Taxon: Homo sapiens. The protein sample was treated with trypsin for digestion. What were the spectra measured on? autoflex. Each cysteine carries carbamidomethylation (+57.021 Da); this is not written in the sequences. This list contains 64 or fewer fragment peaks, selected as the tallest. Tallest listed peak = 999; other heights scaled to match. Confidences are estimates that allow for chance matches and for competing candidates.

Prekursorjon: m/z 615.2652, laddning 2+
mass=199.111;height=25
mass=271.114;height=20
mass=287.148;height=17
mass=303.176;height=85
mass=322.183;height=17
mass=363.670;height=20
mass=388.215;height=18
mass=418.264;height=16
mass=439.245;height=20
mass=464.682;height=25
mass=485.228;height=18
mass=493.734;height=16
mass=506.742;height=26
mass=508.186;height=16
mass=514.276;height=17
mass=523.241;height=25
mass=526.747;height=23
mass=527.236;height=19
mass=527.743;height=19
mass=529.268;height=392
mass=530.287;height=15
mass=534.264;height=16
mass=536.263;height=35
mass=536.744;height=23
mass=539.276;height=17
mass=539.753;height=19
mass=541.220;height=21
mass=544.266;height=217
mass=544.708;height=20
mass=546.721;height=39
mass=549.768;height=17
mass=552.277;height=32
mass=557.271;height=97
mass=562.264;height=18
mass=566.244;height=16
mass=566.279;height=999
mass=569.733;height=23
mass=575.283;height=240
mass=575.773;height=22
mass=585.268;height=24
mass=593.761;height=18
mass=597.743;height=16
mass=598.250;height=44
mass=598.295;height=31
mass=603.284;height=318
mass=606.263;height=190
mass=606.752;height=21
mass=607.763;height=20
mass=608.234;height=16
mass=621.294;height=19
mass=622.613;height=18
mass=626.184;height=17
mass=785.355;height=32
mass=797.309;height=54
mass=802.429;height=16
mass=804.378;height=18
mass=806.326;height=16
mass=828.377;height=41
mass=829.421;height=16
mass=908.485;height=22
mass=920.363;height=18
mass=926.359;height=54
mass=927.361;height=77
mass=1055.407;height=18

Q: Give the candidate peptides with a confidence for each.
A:
1. FRETS(+79.97)PEQR (high)

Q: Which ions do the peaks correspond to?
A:
| m/z | ion |
|---|---|
| 287.148 | b2-NH3 |
| 303.176 | y2 |
| 529.268 | y4 |
| 534.264 | b4 |
| 566.279 | parent-H3PO4^2+ |
| 598.295 | y5-H3PO4 |
| 603.284 | b5-H3PO4 |
| 606.263 | parent-H2O^2+ |
| 606.752 | parent-NH3^2+ |
| 797.309 | y6 |
| 828.377 | y7-H3PO4 |
| 926.359 | y7 |
| 927.361 | b7 |
| 1055.407 | b8 |